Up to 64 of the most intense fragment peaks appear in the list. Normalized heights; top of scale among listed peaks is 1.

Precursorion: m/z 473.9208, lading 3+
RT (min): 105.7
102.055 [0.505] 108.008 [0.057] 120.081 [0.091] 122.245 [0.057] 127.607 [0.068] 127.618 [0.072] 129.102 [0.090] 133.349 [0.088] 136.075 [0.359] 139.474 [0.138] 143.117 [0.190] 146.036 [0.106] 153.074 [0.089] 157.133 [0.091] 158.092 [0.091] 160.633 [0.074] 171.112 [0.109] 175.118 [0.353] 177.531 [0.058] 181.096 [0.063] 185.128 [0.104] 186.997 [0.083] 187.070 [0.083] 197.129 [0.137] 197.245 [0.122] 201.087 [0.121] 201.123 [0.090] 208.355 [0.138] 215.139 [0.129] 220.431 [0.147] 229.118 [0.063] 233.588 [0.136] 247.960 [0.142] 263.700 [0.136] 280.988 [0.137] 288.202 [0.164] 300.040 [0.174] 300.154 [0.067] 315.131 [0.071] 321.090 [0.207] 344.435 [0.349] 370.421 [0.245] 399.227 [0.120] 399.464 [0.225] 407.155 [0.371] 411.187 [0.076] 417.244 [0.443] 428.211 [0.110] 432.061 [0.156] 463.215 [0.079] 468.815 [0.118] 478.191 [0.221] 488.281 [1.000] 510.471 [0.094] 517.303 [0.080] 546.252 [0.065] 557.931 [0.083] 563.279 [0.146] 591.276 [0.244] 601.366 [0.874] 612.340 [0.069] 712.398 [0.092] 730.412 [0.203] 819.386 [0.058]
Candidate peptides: {"YQDALVELAELR": "99%"}
PTMs: none; Elemental formula: C63H102N16O21; Precursor error: +0.0 ppm; Intensity explained: 55%; Bonds covered: 9 of 11; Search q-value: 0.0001; Source protein: Glycine--tRNA ligase beta subunit (glyS, P67031); Protein positions: 634-645; Observed mass: 1418.741 Da; Stretches of unproven order: Y1-D3
Peak assignments:
102.055 [0.505] [E immonium] 108.008 [0.057] [?] 120.081 [0.091] [?] 122.245 [0.057] [?] 127.607 [0.068] [?] 127.618 [0.072] [?] 129.102 [0.090] [?] 133.349 [0.088] [?] 136.075 [0.359] [Y immonium] 139.474 [0.138] [?] 143.117 [0.190] [?] 146.036 [0.106] [?] 153.074 [0.089] [?] 157.133 [0.091] [internal AL-CO] 158.092 [0.091] [y1-NH3] 160.633 [0.074] [?] 171.112 [0.109] [?] 175.118 [0.353] [y1] 177.531 [0.058] [?] 181.096 [0.063] [?] 185.128 [0.104] [internal AL] 186.997 [0.083] [?] 187.070 [0.083] [internal DA] 197.129 [0.137] [?] 197.245 [0.122] [?] 201.087 [0.121] [internal AE] 201.123 [0.090] [internal VE-CO] 208.355 [0.138] [?] 215.139 [0.129] [?] 220.431 [0.147] [?] 229.118 [0.063] [internal VE] 233.588 [0.136] [?] 247.960 [0.142] [?] 263.700 [0.136] [?] 280.988 [0.137] [?] 288.202 [0.164] [y2] 300.040 [0.174] [?] 300.154 [0.067] [internal DAL] 315.131 [0.071] [internal QDA] 321.090 [0.207] [?] 344.435 [0.349] [?] 370.421 [0.245] [?] 399.227 [0.120] [?] 399.464 [0.225] [?] 407.155 [0.371] [b3] 411.187 [0.076] [?] 417.244 [0.443] [y3] 428.211 [0.110] [internal QDAL] 432.061 [0.156] [?] 463.215 [0.079] [?] 468.815 [0.118] [?] 478.191 [0.221] [b4] 488.281 [1.000] [y4] 510.471 [0.094] [?] 517.303 [0.080] [?] 546.252 [0.065] [?] 557.931 [0.083] [?] 563.279 [0.146] [a5] 591.276 [0.244] [b5] 601.366 [0.874] [y5] 612.340 [0.069] [?] 712.398 [0.092] [y6-H2O] 730.412 [0.203] [y6] 819.386 [0.058] [b7]

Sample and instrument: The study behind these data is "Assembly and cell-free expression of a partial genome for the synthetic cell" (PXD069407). Recorded for this sample: material: cell-free expression reaction (PURE system); time: 16 h at 37 °C; extract: tryptic digest. Proteolytic enzyme: trypsin. Spectrometer: Q Exactive.